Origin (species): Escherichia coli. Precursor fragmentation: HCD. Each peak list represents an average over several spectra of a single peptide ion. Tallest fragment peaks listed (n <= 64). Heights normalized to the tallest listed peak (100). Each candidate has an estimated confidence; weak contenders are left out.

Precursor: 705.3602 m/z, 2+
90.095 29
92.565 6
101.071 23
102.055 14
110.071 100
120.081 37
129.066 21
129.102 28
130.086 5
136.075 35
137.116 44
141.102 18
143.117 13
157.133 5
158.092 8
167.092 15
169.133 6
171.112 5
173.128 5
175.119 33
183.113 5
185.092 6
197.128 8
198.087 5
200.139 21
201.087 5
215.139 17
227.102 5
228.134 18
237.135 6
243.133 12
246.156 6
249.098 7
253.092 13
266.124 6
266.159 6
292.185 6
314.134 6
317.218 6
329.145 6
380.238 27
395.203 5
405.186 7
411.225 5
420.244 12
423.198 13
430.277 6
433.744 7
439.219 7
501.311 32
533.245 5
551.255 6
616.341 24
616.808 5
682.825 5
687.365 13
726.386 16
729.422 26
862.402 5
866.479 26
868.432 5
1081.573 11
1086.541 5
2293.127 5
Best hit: AGEASQHLDAALAR
Confidence in the match: almost certain, 99%
Runners-up: none
Mods: none; Formula: C58H96N20O21; Monoisotopic mass: 1408.7059 Da; Explained intensity: 38%; Bonds covered: 9 of 13; From protein: Fe(2+) transporter FeoB (feoB, P33650); Protein positions: 219-232; Protein's organism: Escherichia coli
Peak annotations:
175.119,y1+ +R
246.156,y2+ +A
430.277,y4+ +AL
501.311,y5+ +A
616.341,y6+ +D
729.422,y7+ +L
866.479,y8+ +H
433.744,y8++
1081.573,y10+ +SQ
129.066,b2+ +AG
329.145,b4+ +EA
158.092,y1-NH3+
101.071,a2+
102.055,imm(E)
110.071,imm(H)